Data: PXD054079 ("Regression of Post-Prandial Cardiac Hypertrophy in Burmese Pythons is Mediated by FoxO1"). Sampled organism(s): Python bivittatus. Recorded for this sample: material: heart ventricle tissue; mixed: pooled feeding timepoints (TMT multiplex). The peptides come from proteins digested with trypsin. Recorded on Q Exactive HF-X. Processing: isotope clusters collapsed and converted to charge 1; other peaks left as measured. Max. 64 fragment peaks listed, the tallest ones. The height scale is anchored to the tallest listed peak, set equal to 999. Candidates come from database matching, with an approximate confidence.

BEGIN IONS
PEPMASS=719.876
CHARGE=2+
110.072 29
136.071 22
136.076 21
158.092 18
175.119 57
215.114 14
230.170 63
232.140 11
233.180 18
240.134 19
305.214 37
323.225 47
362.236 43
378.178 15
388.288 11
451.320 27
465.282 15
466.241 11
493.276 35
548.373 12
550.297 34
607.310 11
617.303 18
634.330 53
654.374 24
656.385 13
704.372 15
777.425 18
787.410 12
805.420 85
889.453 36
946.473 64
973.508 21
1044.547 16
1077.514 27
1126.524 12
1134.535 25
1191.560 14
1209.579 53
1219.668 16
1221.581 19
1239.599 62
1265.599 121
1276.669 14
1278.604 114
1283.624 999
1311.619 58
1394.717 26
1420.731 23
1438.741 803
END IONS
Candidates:
#1 (tmtpro)-GMGPGTPAAYGR (99%)
PTMs: a TMTpro tag on the N-terminus; Chemical formula: C56[13C]7H100N16[15N]2O18S; Monoisotopic mass: 1437.7359 Da; Matched intensity: 44%; Cleavages seen: 9 of 11; Neutral mass: 1437.737 Da
Annotation:
m/z 175.119: y1 +R
m/z 232.140: y2 +G
m/z 466.241: y4 +AY
m/z 634.330: y6 +PA
m/z 889.453: y9 +PGT
m/z 946.473: y10 +G
m/z 1077.514: y11 +M
m/z 362.236: b1 +(tmtpro)-G
m/z 493.276: b2 +M
m/z 550.297: b3 +G
m/z 704.372: b5 +PG
m/z 805.420: b6 +T
m/z 973.508: b8 +PA
m/z 1044.547: b9 +A
m/z 158.092: y1-NH3
m/z 215.114: y2-NH3
m/z 378.178: y3-NH3
m/z 617.303: y6-NH3
m/z 787.410: b6-H2O
m/z 465.282: a2
m/z 777.425: a6
m/z 1438.741: parent
m/z 136.076: imm(Y)
m/z 305.214: cleaved tag